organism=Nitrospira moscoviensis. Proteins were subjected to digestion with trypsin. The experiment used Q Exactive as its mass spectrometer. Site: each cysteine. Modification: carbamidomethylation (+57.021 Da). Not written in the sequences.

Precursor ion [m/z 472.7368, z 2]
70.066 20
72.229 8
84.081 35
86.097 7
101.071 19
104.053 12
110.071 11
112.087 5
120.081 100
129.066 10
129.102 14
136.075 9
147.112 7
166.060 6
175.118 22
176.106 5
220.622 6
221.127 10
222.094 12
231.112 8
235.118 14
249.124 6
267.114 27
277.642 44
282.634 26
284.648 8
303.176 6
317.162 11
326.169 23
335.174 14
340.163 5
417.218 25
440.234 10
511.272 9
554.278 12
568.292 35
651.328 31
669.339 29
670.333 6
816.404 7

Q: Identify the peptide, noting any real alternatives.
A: GAFTGAHQR (99%)

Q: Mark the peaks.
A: 101.07 is a2; 110.07 is imm(H); 112.09 is imm(R-NH3); 120.08 is imm(F); 129.07 is b2; 175.12 is y1; 221.13 is internal FT-CO; 231.11 is internal FT-H2O; 249.12 is internal FT; 284.65 is y5²⁺; 303.18 is y2; 326.17 is y6-H2O²⁺; 335.17 is y6²⁺; 440.23 is y3; 511.27 is y4; 568.29 is y5; 651.33 is y6-H2O; 669.34 is y6; 816.40 is y7